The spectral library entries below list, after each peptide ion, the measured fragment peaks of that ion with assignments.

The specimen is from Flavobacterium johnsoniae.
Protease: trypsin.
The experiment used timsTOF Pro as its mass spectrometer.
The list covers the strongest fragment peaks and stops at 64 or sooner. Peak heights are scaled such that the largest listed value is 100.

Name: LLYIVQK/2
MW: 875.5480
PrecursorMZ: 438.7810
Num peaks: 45
239.149 13
249.158 8 int. LY-CO
258.146 7 y2-NH3
275.169 33 y2
277.145 12
277.153 8 int. LY
291.917 4
296.194 3
339.200 7
339.209 4
340.190 3
341.216 11 int. IVQ
368.198 4
374.242 28 y3
376.222 8 int. YIV
390.237 22 b3
393.240 8
409.277 3
419.242 1
480.283 5
487.324 26 y4
489.327 7
503.257 4
518.306 3
521.280 5
522.272 3
573.348 3
574.798 1
585.308 4
603.328 4
609.317 4
613.318 3
632.374 5
633.350 4 y5-NH3
633.390 4
634.366 5
637.289 3
650.386 100 y5
668.257 3
692.360 2
698.277 1
700.375 5
763.477 33 y6
764.370 3
764.453 4
How sure: high

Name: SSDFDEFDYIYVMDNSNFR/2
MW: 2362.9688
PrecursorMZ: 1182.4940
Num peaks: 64
252.101 3
409.168 2 a4
428.222 3
435.200 3
437.168 2 b4
506.253 4
523.264 2 y4
524.184 3
552.189 5 b5
590.237 4
602.325 2
637.293 3 y5
658.412 4
659.388 3
663.232 4 b6-H2O
664.276 3
667.353 2
681.238 4 b6
747.283 3
752.328 15 y6
765.377 3
770.265 2
783.289 2
800.314 2
829.300 3
883.362 27 y7
896.308 2
925.316 2 b8-H2O
960.342 2
967.396 2
982.439 12 y8
1037.965 3 y16++
1053.311 4
1055.409 3
1057.426 2
1061.369 2
1073.086 4
1088.384 3 b9-H2O
1103.462 4
1107.395 2
1108.354 3
1132.556 3
1139.478 2
1145.497 17 y9
1146.526 3
1173.996 5 precursor-NH3++
1184.559 2
1185.001 6
1186.642 3
1190.567 2
1191.491 2
1191.617 2
1201.460 7 b10-H2O
1219.478 5 b10
1258.588 10 y10
1269.463 3
1335.525 5
1385.534 2
1445.603 2
1481.605 10 b12
1519.192 2
1572.753 3
2295.125 6
2363.967 100 precursor
How sure: high

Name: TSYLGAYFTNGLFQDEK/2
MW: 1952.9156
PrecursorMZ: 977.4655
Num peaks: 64
249.158 7
258.143 7 y2-H2O
276.153 13 y2
308.129 7
332.203 6
334.131 10
335.141 11
352.150 42 b3
397.279 7
405.212 7 int. YLGA
421.207 16 int. SYLG
437.244 6
447.262 14
448.259 6
462.192 6
465.227 13 b4
504.245 16 b5-H2O
519.241 24 y4
522.254 15 b5
557.272 8
560.350 24
561.272 6
568.279 7
575.282 12 b6-H2O
576.293 13
593.287 8 b6
612.307 7
615.277 6
666.307 28 y5
681.317 7 y11++
682.318 8
722.336 6
736.397 6
738.341 8 b7-H2O
746.867 6
756.366 17 b7
792.391 7
801.891 9 y14++
816.391 9
836.421 12 y7
872.413 15
883.409 16 y15++
885.518 7
943.418 6
979.467 17
980.190 9
1051.521 10 y9
1052.509 12
1074.928 11
1077.292 9
1106.504 10
1198.574 27 y10
1261.649 6
1272.587 6
1301.688 8
1361.632 29 y11
1397.634 17
1489.690 19 y13
1499.785 11
1935.922 16
1952.921 100
1952.964 23
1954.996 28
1955.911 64
How sure: high